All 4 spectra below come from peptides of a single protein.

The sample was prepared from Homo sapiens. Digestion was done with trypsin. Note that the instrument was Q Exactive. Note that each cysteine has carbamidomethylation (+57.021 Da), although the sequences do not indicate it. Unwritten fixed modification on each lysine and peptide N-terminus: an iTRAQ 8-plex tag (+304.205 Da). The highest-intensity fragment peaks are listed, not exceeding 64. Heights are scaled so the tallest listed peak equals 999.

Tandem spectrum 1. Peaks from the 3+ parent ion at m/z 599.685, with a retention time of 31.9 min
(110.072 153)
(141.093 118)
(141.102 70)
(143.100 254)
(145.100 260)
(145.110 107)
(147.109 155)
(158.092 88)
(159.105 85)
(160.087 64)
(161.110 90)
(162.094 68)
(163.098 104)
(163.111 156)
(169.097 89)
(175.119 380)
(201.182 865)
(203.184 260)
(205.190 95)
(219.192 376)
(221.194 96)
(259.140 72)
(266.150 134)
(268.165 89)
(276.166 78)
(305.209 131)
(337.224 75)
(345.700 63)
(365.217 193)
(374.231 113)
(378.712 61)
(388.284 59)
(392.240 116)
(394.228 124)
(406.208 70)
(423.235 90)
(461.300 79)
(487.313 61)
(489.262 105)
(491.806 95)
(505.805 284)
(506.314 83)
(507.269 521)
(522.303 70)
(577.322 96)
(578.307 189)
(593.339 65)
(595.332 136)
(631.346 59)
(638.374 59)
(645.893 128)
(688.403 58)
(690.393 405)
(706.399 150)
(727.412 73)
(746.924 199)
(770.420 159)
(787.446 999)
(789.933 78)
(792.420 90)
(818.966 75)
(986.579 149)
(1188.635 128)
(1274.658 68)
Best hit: SDAKPPAVFTR, high, 99%
Ion assignments:
787.446: y_7
507.269: b_2
690.393: y_6
175.119: y_1
505.805: b_4^2
365.217: internal PPAV
578.307: b_3
770.420: y_7-NH3
266.150: internal PPA
305.209: whole tag
645.893: y_9^2
394.228: y_7^2
392.240: b_1
489.262: b_2-H2O
423.235: y_3
268.165: internal PAV
169.097: internal PA
158.092: y_1-NH3
276.166: y_2
259.140: y_2-NH3
406.208: y_3-NH3
141.102: internal PA-CO
522.303: y_4
593.339: y_5
345.700: y_6^2
638.374: b_7^2

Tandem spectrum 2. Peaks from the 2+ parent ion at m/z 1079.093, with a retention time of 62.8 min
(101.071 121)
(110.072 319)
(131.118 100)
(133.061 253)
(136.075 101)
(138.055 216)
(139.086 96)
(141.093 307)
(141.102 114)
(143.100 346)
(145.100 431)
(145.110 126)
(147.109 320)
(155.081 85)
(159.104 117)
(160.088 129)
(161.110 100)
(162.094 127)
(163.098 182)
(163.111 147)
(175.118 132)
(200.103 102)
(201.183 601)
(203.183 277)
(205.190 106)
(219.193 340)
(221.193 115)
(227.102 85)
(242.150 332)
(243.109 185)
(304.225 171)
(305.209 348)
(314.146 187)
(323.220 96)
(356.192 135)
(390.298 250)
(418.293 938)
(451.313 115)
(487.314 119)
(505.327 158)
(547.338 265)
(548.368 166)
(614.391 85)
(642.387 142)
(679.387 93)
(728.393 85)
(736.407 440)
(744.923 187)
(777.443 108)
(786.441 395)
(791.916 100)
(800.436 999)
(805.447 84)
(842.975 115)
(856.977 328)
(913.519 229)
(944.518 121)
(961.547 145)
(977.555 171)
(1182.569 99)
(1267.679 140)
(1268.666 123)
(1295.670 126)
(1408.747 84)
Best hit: ISHYRPWINQILQAN, high, 99%
Ion assignments:
800.436: y_7
418.293: b_1
736.407: b_9^2
856.977: b_11^2
110.072: immonium H
133.061: y_1
390.298: a_1
913.519: y_8
314.146: y_3-H2O
977.555: b_13^2
505.327: b_2
961.547: b_5
642.387: b_3
356.192: internal INQ
101.071: immonium Q
944.518: b_5-NH3
487.314: b_2-H2O
136.075: immonium Y
791.916: b_10-NH3^2
679.387: b_8^2
614.391: a_3
805.447: b_4

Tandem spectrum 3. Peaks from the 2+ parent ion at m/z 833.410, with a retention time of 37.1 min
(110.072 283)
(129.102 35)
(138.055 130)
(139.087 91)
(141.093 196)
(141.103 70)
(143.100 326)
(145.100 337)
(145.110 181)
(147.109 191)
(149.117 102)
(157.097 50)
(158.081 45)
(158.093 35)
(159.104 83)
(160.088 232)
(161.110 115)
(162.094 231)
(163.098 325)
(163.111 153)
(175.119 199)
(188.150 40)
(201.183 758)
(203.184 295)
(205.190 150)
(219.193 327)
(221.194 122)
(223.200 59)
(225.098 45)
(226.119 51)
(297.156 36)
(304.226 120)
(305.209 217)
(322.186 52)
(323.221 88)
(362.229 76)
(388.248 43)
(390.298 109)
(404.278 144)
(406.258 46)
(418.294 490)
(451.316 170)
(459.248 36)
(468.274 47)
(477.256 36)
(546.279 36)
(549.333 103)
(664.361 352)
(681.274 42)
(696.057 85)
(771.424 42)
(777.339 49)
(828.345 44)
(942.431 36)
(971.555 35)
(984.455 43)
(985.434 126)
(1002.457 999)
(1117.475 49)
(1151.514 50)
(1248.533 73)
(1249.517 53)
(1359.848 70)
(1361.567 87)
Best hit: LMDPQACSHFR, high, 99%
Ion assignments:
1002.457: y_8
418.294: b_1
664.361: b_3
110.072: immonium H
305.209: whole tag
175.119: y_1
985.434: y_8-NH3
390.298: a_1
549.333: b_2
1248.533: y_10
322.186: y_2
1117.475: y_9
777.339: y_6
984.455: y_8-H2O
681.274: internal PQACSH
459.248: y_3
546.279: y_4
297.156: internal PQA
158.093: y_1-NH3

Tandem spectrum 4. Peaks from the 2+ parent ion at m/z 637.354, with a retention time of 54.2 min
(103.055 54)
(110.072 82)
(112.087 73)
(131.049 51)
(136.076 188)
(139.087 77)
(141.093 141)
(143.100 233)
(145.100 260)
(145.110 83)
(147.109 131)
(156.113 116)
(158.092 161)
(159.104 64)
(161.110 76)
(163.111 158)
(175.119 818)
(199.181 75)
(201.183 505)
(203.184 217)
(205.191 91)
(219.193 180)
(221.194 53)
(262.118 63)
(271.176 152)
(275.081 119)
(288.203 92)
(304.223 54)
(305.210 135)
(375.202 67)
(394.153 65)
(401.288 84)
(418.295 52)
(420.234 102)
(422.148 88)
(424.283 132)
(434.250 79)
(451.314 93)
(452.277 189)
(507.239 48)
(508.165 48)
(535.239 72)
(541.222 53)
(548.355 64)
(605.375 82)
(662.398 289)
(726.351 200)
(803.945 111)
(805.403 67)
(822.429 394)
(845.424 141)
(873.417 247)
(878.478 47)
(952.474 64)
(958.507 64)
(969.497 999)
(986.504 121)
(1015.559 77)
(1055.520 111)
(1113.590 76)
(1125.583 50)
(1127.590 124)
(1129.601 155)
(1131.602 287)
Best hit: FCGGFLIR, high, 99%
Ion assignments:
175.119: y_1
822.429: y_7
662.398: y_6
873.417: b_5
726.351: b_4
452.277: b_1
158.092: y_1-NH3
271.176: y_2-NH3
845.424: a_5
305.210: whole tag
424.283: a_1
986.504: b_6
275.081: internal CGG
288.203: y_2
422.148: internal CGGF
401.288: y_3
605.375: y_5
112.087: immonium R-NH3
375.202: internal GGFL
805.403: y_7-NH3
958.507: a_6
548.355: y_4
262.118: internal GGF

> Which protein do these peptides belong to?
Chymase (CMA1, P23946).

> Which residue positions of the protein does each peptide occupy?
FCGGFLIR (50-57), LMDPQACSHFR (169-179), SDAKPPAVFTR (222-232), ISHYRPWINQILQAN (233-247).

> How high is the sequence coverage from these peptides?
18% of the protein: 45 of 247 residues.